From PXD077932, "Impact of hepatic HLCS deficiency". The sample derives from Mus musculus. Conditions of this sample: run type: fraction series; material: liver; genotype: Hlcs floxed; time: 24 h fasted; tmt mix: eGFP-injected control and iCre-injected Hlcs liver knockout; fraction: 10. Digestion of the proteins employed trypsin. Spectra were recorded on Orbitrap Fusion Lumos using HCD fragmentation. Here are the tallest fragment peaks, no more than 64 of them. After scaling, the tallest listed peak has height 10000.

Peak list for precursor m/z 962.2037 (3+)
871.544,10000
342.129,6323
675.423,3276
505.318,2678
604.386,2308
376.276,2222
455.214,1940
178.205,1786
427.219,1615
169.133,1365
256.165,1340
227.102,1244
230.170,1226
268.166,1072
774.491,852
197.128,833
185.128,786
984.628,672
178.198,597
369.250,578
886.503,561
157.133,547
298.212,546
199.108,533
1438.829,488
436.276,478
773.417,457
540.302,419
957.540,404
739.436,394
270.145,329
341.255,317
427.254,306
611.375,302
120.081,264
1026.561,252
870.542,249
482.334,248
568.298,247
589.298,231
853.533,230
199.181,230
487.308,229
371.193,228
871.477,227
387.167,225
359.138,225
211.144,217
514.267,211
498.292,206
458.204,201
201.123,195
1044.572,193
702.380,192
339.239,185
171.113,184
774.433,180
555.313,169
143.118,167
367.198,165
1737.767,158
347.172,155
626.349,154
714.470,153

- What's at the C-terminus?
  K = lysine.

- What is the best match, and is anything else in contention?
  AIALLEQFASMTGIPEDIIPVAVEK[TMT6plex], 99%

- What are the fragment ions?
  * 120.08 = immonium F
* 143.12 = GI-28 internal
* 157.13 = a2
* 169.13 = PV-28 internal
* 171.11 = GI internal
* 185.13 = b2
* 197.13 = PV internal
* 199.11 = PE-28 internal
* 211.14 = IP internal
* 227.10 = PE internal
* 230.17 = tag ion
* 256.17 = b3
* 268.17 = GIP internal
* 298.21 = IAL internal
* 341.26 = a4
* 342.13 = PED internal
* 347.17 = QFA internal
* 369.25 = b4
* 371.19 = LEQ internal
* 376.28 = y1
* 427.25 = ALLE internal
* 436.28 = y6(2+)
* 455.21 = IPED internal
* 482.33 = b5
* 487.31 = y2-18
* 505.32 = y2
* 568.30 = PEDII internal
* 604.39 = y3
* 611.38 = b6
* 675.42 = y4
* 739.44 = b7
* 774.49 = y5
* 853.53 = y6-18
* 871.54 = y6
* 886.50 = b8
* 957.54 = b9
* 984.63 = y7
* 1026.56 = b10-18
* 1044.57 = b10
* 1438.83 = y11

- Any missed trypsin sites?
  No site was missed.